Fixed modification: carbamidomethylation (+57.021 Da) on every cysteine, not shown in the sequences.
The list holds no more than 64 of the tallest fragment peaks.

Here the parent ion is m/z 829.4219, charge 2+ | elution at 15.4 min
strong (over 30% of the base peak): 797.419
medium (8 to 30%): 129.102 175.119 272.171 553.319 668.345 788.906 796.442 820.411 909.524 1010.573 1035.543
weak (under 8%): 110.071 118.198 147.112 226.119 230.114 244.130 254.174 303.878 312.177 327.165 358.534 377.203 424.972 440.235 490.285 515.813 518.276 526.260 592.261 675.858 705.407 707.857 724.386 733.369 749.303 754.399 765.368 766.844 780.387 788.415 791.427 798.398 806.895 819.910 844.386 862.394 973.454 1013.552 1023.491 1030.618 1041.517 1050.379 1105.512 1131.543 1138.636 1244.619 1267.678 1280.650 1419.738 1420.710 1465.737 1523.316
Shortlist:
* KN(deam)M(ox)EQTIKDLQHR (confidence 0.99)
Formula: C68H116N22O24S
Mass error: +2.3 ppm
Cleavages seen: 12 of 12
Neutral mass: 1656.829 Da
Interpreted peaks: 110.071 imm(H), 175.119 y1, 226.119 b2-H2O, 230.114 QT internal, 244.130 b2, 312.177 y2, 327.165 b3-CH4SO, 440.235 y3, 553.319 y4, 668.345 y5, 675.858 y11-CH4SO++, 707.857 y11++, 733.369 y12-CH4SO++, 749.303 b6, 765.368 y12++, 796.442 y6, 797.419 parent-CH4SO++, 798.398 b7-CH4SO, 820.411 parent-H2O++, 844.386 b7-H2O, 862.394 b7, 909.524 y7, 973.454 b8-NH3, 1010.573 y8, 1041.517 b9-CH4SO, 1105.512 b9, 1138.636 y9, 1267.678 y10, 1465.737 y12-CH4SO

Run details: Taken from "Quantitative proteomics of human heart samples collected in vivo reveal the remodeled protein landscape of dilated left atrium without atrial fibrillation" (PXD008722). The sample was prepared from Homo sapiens. Sample conditions: material: right atrium biopsy; clinical group: mitral valve regurgitation; fraction: 1. The enzyme used for digestion was trypsin. Instrument: Q Exactive, HCD.